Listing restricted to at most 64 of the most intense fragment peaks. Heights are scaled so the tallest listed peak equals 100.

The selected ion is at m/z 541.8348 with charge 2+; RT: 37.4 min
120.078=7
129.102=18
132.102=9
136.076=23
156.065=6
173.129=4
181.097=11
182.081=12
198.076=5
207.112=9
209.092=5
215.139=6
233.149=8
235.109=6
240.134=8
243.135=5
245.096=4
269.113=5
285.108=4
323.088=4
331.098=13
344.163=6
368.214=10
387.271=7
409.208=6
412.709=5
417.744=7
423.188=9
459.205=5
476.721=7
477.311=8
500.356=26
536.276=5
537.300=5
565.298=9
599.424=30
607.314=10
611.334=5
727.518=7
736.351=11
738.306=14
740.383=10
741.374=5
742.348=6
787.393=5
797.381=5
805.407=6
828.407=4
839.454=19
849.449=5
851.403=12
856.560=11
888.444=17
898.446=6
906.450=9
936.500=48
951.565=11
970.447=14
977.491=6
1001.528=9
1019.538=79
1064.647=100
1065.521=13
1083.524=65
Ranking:
- EPEKVLRVL - very strong
Modifications: none | Elemental formula: C49H87N13O14 | Calculated mass: 1081.6495 Da | Error: +5.1 ppm | Explained intensity: 15% | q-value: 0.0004 | From protein: Filamin-A-interacting protein 1 (FILIP1, Q7Z7B0) | Protein's organism: Homo sapiens | Measured neutral mass: 1081.655 Da | Residues the ladder does not order: R7-V8
Fragment annotation: 132.102 y1 | 209.092 b2-H2O | 387.271 y3 | 417.744 b7-H2O++ | 477.311 y8++ | 500.356 y4 | 565.298 b5-H2O | 599.424 y5 | 727.518 y6 | 856.560 y7 | 951.565 b8

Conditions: The biological source of the sample is Homo sapiens. Experimental condition: strain: C1R.B*35:01; material: B-lymphoblastoid cells; genotype: transfected with HLA-B*35:01; treatment: uninfected; extract: HLA class I peptides immunopurified with W6/32 antibody; fraction: pool 9. These are peptides measured without any protease digest. For these measurements the instrument was Q Exactive.